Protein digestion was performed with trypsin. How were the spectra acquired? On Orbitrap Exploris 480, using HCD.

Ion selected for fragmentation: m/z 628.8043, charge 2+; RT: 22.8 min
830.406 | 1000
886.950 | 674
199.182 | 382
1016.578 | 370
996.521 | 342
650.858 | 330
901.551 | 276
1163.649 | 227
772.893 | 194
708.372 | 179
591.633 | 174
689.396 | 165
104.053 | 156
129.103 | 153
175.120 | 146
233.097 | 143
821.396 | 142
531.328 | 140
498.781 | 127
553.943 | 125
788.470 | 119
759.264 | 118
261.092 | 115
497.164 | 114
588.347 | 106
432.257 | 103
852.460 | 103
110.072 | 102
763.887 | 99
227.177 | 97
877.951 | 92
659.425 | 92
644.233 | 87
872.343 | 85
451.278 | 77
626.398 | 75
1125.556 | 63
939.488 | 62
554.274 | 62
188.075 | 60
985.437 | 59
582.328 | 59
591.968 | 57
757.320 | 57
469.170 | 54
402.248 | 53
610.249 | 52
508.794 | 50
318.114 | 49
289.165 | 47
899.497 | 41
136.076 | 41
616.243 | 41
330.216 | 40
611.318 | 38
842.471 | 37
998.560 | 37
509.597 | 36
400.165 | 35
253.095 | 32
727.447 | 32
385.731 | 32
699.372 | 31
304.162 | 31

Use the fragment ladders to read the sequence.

The precursor's neutral mass is 1255.594 Da, given m/z 628.8043 and charge 2+.

For the y series, read from the C-terminus and start from water plus a proton (19.018):
y1 175.120: +156.102 = R
y? 289.165: +114.045 = tentatively N, or G + G
y? 402.248: +113.083 = L/I
y? 588.347: +186.099 = a gap that fits W, or S + V (order open)
y? 689.396: +101.049 = T
y? 852.460: +163.064 = Y
y? 939.488: +87.028 = S
y? 996.521: +57.033 = G
y? 1125.556: +129.035 = E
Last y ion to MH+: 131.05 = M

b ladder, read from the N-terminal end, beginning with a proton (1.007):
b2 261.092: +260.085 = a gap that fits E + M (order open)
b3 318.114: +57.022 = G

Combined: MEGSYT<186.099>L<114.045>R. These steps give only the mass of each gap. Leu and Ile weigh the same, so both are written L.

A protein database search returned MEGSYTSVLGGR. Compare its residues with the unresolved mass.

SV accounts for the 186.099 gap (calc. 186.100).
GG accounts for the 114.045 gap (calc. 114.043).
Whole peptide: calculated 1255.587 Da, measured 1255.594.

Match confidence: confident
Peak labels: 104.053: immonium M; 136.076: immonium Y; 175.120: y1; 233.097: a2; 261.092: b2; 289.165: y3; 318.114: b3; 402.248: y4; 554.274: y11-18^2; 588.347: y6; 689.396: y7; 852.460: y8; 939.488: y9; 996.521: y10; 1125.556: y11
Probably mixed in: ILDEDHFDLEKVKER, 3+, precursor 629.33. Ions: 227.177: b2; 304.162: y2; 432.257: y3; 531.328: y4; 659.425: y5; 788.470: y6; 901.551: y7; 985.437: b8; 1016.578: y8; 1163.649: y9